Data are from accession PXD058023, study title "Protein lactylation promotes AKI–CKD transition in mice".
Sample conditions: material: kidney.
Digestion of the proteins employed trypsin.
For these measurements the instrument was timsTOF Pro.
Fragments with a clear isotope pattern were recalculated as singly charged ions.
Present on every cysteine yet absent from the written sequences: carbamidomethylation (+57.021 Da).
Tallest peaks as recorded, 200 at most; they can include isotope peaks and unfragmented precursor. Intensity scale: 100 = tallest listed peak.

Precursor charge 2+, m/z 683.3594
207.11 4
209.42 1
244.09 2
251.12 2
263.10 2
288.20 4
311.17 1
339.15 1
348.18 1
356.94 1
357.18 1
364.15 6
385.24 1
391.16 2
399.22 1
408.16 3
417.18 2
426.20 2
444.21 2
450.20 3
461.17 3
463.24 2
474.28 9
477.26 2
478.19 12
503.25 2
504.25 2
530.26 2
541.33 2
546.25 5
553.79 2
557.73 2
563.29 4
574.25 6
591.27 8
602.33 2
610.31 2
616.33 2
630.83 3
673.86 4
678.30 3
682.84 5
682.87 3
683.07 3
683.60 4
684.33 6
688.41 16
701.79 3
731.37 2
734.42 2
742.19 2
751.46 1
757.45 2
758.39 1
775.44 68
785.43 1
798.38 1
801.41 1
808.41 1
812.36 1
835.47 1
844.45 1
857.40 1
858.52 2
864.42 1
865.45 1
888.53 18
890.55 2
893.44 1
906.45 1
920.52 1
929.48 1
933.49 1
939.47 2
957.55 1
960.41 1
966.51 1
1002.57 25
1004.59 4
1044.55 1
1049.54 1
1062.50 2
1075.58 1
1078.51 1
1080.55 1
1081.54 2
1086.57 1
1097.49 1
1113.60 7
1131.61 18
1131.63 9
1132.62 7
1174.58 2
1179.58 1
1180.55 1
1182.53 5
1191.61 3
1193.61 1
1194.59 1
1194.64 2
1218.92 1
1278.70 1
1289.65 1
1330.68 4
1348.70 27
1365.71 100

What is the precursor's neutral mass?
From (m/z − 1.00728) × 2 we get 1364.704 Da.

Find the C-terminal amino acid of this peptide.
Residue: arginine (R).

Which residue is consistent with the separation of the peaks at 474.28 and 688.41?
The interval measures 214.13 and matches lysine (K) with hydroxyisobutyrylation, residue mass 214.13.

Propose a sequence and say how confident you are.
SFENISK[hydroxyisobutyryl]WLR [fairly confident]

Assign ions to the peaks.
207.11 -> a_2, 244.09 -> internal EN, 288.20 -> y_2, 357.18 -> internal ENI, 364.15 -> b_3, 391.16 -> internal FEN, 444.21 -> internal ENIS, 450.20 -> a_4, 461.17 -> b_4-NH3, 474.28 -> y_3, 478.19 -> b_4, 504.25 -> internal FENI, 574.25 -> b_5-NH3, 591.27 -> b_5, 630.83 -> y_9-H2O 2+, 678.30 -> b_6, 688.41 -> y_4, 775.44 -> y_5, 888.53 -> y_6, 1002.57 -> y_7, 1078.51 -> b_8, 1113.60 -> y_8-H2O, 1131.61 -> y_8, 1132.62 -> y_8 isotope, 1174.58 -> b_9-NH3, 1191.61 -> b_9, 1365.71 -> precursor

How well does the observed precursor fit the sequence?
The m/z calculates to 683.3617, so the error is -3.4 ppm.

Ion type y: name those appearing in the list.
y2, y3, y4, y5, y6, y7 and y8.